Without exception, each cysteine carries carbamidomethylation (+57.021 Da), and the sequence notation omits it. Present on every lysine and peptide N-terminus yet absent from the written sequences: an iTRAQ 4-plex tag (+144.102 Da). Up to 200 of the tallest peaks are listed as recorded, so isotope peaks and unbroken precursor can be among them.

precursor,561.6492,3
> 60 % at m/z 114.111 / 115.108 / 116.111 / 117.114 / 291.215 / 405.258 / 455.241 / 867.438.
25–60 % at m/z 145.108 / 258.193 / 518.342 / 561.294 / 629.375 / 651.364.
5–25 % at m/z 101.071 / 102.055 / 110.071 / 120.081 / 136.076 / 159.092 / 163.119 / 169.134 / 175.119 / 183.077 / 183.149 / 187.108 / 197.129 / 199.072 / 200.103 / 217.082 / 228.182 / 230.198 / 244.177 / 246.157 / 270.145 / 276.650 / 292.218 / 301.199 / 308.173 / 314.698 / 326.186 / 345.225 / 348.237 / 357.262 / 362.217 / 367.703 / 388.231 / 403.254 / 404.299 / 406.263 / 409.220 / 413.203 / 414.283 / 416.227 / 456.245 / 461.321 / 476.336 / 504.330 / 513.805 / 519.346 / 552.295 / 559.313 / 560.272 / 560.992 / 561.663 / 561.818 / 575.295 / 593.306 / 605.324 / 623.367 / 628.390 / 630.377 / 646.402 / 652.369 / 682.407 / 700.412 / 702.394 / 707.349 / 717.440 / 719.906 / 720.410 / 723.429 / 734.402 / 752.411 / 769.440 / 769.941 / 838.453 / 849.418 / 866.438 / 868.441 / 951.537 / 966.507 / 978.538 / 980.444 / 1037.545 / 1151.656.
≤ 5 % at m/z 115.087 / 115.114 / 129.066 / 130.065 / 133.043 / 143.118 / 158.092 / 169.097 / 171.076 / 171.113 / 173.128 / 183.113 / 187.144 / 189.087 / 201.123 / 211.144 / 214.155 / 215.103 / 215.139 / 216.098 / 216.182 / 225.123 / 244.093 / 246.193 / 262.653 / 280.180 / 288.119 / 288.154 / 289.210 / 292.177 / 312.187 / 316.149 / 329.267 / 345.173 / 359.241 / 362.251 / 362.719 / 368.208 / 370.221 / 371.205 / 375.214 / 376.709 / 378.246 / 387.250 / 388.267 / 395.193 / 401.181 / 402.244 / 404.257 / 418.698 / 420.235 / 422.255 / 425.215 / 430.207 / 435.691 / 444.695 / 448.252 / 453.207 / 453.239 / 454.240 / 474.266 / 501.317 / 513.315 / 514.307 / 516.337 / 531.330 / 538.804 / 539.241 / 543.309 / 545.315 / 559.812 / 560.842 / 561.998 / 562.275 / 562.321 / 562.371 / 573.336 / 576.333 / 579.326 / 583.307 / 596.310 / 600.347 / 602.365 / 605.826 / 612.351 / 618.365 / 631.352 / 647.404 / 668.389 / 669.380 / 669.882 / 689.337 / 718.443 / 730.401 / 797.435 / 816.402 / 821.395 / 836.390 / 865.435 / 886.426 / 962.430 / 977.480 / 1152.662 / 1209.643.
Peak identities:
867.438,b6
117.114,reporter ion
116.111,reporter ion
405.258,y2
291.215,y1
114.111,reporter ion
455.241,b2
115.108,reporter ion
518.342,y3
145.108,whole tag
651.364,b4
629.375,y4-NH3
717.440,y5
308.173,b1
868.441,b6 M+1
388.231,y2-NH3
646.402,y4
120.081,F immonium
136.076,Y immonium
217.082,internal TD
413.203,internal PVTD
197.129,internal PV
200.103,internal AQ
734.402,b5-H2O
187.108,internal DV-CO
456.245,b2 M+1
966.507,b7
552.295,b3
101.071,Q immonium
628.390,y4-H2O
169.134,internal PV-CO
292.218,y1 M+1
519.346,y3 M+1
652.369,b4 M+1
752.411,b5
630.377,y4-NH3 M+1
406.263,y2 M+1
199.072,internal TD-H2O
1037.545,b8
700.412,y5-NH3
623.367,a4
501.317,y3-NH3
143.118,internal VA-CO
280.180,a1
183.113,internal VT-H2O
201.123,internal VT
115.114,reporter ion
189.087,internal TD-CO
171.113,internal VA
718.443,y5 M+1
173.128,internal VT-CO
215.103,internal DV
647.404,y4 M+1
583.307,internal PVTDVA
316.149,internal VTD
387.250,y2-H2O
Best candidate: YFPVTDVAQLNK [99%]
Calculated mass: 1681.9283 Da | Precursor error: -1.5 ppm | Matched intensity: 59% | Bond coverage: 11 of 11 | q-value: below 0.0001 | Protein's organism: Mus musculus | Measured neutral mass: 1681.926 Da

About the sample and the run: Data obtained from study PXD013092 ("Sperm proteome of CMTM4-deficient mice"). The sample originates from Mus musculus. The sample: material: sperm; itraq mix: Cmtm4 knockout and wild type. For digestion, trypsin was used. Instrument for these spectra: Q Exactive.